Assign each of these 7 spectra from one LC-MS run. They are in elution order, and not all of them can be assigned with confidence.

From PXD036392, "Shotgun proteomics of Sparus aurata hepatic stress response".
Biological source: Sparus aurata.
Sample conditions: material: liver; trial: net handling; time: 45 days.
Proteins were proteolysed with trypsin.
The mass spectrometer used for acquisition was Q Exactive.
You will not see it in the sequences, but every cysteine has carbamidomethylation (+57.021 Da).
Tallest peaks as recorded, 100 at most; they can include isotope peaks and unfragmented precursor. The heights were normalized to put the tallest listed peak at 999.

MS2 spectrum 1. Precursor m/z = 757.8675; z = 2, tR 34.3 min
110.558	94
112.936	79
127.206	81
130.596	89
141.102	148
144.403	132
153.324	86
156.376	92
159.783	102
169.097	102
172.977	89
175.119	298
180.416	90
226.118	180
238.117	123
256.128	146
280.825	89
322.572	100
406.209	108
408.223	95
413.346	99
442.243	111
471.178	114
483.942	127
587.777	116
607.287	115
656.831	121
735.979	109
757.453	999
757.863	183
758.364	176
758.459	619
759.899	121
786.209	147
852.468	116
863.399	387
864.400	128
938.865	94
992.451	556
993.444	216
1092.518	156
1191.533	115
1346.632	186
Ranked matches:
* PAGPTVEQQTEMAR, strong
Modified residues: none | Formula: C62H103N19O23S | Species: Sparus aurata | Residues the ladder does not order: P1-A2, P4-V6, T10-A13
Assigned peaks: a2+ 141.102, b2+ 169.097, y1+ 175.119, b3+ 226.118, int. GPT-H2O 238.117, int. GPT 256.128, b5-H2O+ 406.209, y10-H2O++ 587.777, y5+ 607.287, precursor++ 757.863, precursor++ M+1 758.364, y7+ 863.399, y7+ M+1 864.400, y8+ 992.451, y12+ 1346.632

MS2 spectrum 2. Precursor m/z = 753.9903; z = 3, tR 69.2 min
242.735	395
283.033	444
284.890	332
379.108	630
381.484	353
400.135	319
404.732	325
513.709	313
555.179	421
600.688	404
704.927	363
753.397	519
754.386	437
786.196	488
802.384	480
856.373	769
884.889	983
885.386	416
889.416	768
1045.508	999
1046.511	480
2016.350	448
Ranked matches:
* SMCIGPEGDMHGVSPAECAVR, strong
Modified residues: only the fixed ones | Formula: C90H146N28O32S4 | Specificity: one end was not made by the enzyme | Residues the ladder does not order: S1-C3, P6-H11, G12-V13, P15-R21
Assigned peaks: b3+ 379.108, y7+ 802.384, y16++ 856.373, y17++ 884.889, y17++ M+1 885.386, y8+ 889.416, y10+ 1045.508, y10+ M+1 1046.511

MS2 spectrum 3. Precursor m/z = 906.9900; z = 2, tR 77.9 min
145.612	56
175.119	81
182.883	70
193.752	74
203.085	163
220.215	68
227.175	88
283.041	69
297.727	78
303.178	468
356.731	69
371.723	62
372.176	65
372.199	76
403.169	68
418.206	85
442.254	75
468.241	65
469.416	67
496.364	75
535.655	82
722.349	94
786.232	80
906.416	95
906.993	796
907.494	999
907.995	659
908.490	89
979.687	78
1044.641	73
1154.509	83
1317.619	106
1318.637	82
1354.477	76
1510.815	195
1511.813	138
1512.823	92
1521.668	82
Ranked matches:
* ILIRPIYSNPPMN[Deamidated]GAR, moderate
Assigned peaks: y1+ 175.119, b2+ 227.175, y3+ 303.178, y4+ 418.206, b4+ 496.364, precursor++ 906.993, precursor++ M+1 907.494, precursor++ M+2 907.995, precursor++ M+3 908.490, y12+ 1317.619, b13+ 1510.815, b13+ M+1 1511.813, b13+ M+2 1512.823

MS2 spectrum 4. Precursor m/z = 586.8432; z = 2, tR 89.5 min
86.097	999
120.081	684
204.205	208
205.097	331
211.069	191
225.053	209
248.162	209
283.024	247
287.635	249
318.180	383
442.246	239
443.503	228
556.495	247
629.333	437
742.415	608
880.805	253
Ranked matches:
* FGLLLTQQPR, strong
Modified residues: none | Formula: C54H89N15O14 | Species: Sparus aurata | Residues the ladder does not order: F1-G2, T6-R10
Assigned peaks: immonium L/I 86.097, immonium F 120.081, b2+ 205.097, b3+ 318.180, y5+ 629.333, y6+ 742.415

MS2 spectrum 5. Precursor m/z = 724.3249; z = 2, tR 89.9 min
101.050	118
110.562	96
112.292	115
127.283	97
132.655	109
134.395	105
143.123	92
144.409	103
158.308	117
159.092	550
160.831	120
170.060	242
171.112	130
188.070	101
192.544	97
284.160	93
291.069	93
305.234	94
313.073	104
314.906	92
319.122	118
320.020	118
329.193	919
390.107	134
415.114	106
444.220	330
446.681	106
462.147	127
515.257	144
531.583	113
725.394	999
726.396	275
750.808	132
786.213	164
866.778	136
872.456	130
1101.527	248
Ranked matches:
* WCDNFPIAN[Deamidated]GPR, very strong
Modified residues: deamidation on N9 | Formula: C64H90N18O19S | Species: Sparus aurata | Residues the ladder does not order: W1-C2, F5-I7, G10-R12
Assigned peaks: immonium W 159.092, a2+ 319.122, y3+ 329.193, int. CDN 390.107, y4+ 444.220, b3+ 462.147, y5+ 515.257, y8+ 872.456, y10+ 1101.527

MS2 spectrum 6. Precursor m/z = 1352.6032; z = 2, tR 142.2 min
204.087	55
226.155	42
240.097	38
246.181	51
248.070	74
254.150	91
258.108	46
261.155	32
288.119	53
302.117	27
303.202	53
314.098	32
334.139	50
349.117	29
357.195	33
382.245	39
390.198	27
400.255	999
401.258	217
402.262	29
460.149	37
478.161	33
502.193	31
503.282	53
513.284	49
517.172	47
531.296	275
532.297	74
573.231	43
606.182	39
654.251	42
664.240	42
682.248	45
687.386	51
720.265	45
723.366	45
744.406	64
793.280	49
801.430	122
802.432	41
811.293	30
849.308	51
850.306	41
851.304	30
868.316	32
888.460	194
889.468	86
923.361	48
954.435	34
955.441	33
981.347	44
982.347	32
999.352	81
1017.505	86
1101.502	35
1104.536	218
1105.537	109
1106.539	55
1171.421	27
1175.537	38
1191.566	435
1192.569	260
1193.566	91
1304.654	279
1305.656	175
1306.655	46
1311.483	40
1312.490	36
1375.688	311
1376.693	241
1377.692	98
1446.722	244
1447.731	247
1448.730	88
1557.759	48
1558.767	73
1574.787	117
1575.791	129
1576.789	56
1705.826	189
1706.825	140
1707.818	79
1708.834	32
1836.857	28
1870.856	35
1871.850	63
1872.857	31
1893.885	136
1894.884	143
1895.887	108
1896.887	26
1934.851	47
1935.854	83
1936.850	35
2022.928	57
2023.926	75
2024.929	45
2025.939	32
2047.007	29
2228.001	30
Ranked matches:
* SCTEGFEGMMQAALSSESGGGVMPGVK, strong
Modified residues: only the fixed ones | Formula: C110H178N30O41S4 | Species: Sparus aurata | Residues the ladder does not order: S1-C2, G5-F6, G21-V22, V26-K27
Assigned peaks: y2+ 246.181, b2+ 248.070, int. PGV 254.150, int. TEG 288.119, y3+ 303.202, int. EGF 334.139, b3+ 349.117, y4-H2O+ 382.245, y4+ 400.255, y4+ M+1 401.258, y4+ M+2 402.262, b4-H2O+ 460.149, b4+ 478.161, b5-H2O+ 517.172, y5+ 531.296, y5+ M+1 532.297, a6+ 654.251, b6-H2O+ 664.240, b6+ 682.248, y7+ 687.386, y8+ 744.406, b7-H2O+ 793.280, y9+ 801.430, y9+ M+1 802.432, b7+ 811.293, b8+ 868.316, y10+ 888.460, y10+ M+1 889.468, b9-H2O+ 981.347, b9-H2O+ M+1 982.347, b9+ 999.352, y11+ 1017.505, y12+ 1104.536, y12+ M+1 1105.537, y12+ M+2 1106.539, y13+ 1191.566, y13+ M+1 1192.569, y13+ M+2 1193.566, y14+ 1304.654, y14+ M+1 1305.656, y14+ M+2 1306.655, b12-H2O+ 1311.483, b12-H2O+ M+1 1312.490, y15+ 1375.688, y15+ M+1 1376.693, y15+ M+2 1377.692, y16+ 1446.722, y16+ M+1 1447.731, y16+ M+2 1448.730, y17-NH3+ 1557.759, y17-NH3+ M+1 1558.767, y17+ 1574.787, y17+ M+1 1575.791, y17+ M+2 1576.789, y18+ 1705.826, y18+ M+1 1706.825, y18+ M+2 1707.818, y18+ M+3 1708.834, y19+ 1836.857, y20+ 1893.885, y20+ M+1 1894.884, y20+ M+2 1895.887, y20+ M+3 1896.887, y21+ 2022.928, y21+ M+1 2023.926, y21+ M+2 2024.929, y21+ M+3 2025.939

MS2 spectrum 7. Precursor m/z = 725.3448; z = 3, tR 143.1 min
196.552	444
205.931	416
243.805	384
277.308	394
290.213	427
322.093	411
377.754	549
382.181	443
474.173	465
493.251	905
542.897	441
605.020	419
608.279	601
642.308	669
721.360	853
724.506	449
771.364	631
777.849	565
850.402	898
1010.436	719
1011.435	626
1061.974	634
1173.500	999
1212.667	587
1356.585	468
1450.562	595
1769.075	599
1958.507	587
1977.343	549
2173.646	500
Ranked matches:
* PATATEAFLVYCEIDNFGR, strong
Modified residues: only the fixed ones | Formula: C97H144N24O31S | Species: Sparus aurata | Residues the ladder does not order: P1-A7, F8-V10, N16-R19
Assigned peaks: y4+ 493.251, y5+ 608.279, b7+ 642.308, y6+ 721.360, b8-H2O+ 771.364, y7+ 850.402, y8+ 1010.436, y8+ M+1 1011.435, y9+ 1173.500